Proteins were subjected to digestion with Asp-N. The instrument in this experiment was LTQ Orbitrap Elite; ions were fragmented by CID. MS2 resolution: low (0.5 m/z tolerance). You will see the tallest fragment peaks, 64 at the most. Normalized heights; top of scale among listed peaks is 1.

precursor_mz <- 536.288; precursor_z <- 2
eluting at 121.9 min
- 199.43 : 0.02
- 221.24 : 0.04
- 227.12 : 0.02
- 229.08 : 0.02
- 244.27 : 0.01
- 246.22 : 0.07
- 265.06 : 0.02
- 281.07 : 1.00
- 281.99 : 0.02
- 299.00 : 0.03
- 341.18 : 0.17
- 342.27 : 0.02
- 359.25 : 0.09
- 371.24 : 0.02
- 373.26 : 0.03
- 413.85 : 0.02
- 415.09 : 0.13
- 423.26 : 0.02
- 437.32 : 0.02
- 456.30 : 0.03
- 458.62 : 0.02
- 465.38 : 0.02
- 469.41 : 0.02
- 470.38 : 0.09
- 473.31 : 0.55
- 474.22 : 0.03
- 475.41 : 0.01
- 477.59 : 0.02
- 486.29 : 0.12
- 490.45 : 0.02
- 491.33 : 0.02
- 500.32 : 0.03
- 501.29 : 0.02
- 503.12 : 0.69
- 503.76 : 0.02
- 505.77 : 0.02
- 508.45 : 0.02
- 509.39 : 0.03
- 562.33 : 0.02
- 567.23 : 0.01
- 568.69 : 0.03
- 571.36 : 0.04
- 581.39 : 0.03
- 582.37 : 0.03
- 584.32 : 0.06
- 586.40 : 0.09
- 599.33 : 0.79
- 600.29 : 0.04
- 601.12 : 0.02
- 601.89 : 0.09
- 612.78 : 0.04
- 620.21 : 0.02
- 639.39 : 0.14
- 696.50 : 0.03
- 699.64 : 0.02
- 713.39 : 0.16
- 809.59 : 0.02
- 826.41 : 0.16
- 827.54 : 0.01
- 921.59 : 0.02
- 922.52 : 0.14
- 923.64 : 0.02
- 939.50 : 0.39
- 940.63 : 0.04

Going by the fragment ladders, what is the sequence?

Precursor at m/z 536.288 and 2+, hence neutral mass 1070.561 Da.

y ladder (C-terminus first), start = water + proton (19.018):
y2 246.22: +227.20 = a gap, perhaps A + R, or K/Q + V, or L/I + N
y3 359.25: +113.03 = L/I
y4 473.31: +114.06 = N
y5 586.40: +113.09 = L/I
Last y ion to MH+: 485.17 = a gap that this step does not resolve

The b series is read from the N-terminus and starts from a proton (1.007):
b(n) 373.26: +372.25 = a mass that would fit W + W
b(n) 486.29: +113.03 = L/I
b(n) 599.33: +113.04 = L/I
b(n) 713.39: +114.06 = N
b(n) 826.41: +113.02 = L/I
b(n) 939.50: +113.09 = L/I
Last b -> MH+ - H2O (whole peptide): 114.06 = N

Combined: [372.25 Da]LLNLLN. These steps give only the mass of each gap. Mass does not tell L from I, so L stands for either.

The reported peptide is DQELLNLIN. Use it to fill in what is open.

DQE accounts for the 372.25 gap (calc. 372.128).
Peptide mass: 1070.561 Da (calculated).

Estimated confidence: 0.99
Annotated peaks: b2-NH3 227.12, y2 246.22, y3-H2O 341.18, y3 359.25, b3 373.26, y4-NH3 456.30, y4 473.31, y4 13C 474.22, b4 486.29, a5 571.36, b5-H2O 581.39, b5-NH3 582.37, y5 586.40, b5 599.33, b5 13C 600.29, b6-NH3 696.50, b6 713.39, b7 826.41, b7 13C 827.54, b8-NH3 922.52, b8-NH3 13C 923.64, b8 939.50, b8 13C 940.63